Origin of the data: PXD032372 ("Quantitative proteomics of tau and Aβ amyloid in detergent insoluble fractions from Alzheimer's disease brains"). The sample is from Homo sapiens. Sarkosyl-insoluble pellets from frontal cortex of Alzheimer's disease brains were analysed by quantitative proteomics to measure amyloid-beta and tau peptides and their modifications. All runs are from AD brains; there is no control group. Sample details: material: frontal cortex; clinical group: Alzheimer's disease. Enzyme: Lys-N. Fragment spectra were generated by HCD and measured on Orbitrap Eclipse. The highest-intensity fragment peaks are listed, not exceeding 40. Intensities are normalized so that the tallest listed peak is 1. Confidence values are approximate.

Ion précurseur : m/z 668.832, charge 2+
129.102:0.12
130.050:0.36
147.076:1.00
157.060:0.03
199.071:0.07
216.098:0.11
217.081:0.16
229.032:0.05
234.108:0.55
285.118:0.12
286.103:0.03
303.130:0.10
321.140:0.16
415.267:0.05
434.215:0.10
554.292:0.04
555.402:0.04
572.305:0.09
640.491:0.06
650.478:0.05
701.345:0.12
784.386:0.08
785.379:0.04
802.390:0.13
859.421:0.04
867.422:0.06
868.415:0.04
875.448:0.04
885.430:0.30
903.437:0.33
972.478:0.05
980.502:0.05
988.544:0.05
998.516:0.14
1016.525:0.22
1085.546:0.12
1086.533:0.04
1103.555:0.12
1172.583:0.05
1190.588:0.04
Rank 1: KSNIEETTISSQ (0.99)
Modifications: none; Monoisotopic mass: 1335.6518 Da; Share of listed intensity explained: 80%; Cleavages seen: 7 of 11; Measured neutral mass: 1335.649 Da; Residues whose order the peaks leave open: K1-E5
Ions assigned:
- y1-NH3, 130.05
- y1, 147.08
- y2-H2O, 216.10
- y2-NH3, 217.08
- y2, 234.11
- y3-H2O, 303.13
- y3, 321.14
- b5-H2O, 554.29
- b5, 572.31
- b6, 701.35
- b7-H2O, 784.39
- b7, 802.39
- a8, 875.45
- b8-H2O, 885.43
- b8, 903.44
- b9-H2O, 998.52
- b9, 1016.53
- b10-H2O, 1085.55
- b10-NH3, 1086.53
- b10, 1103.56
- b11-H2O, 1172.58
- b11, 1190.59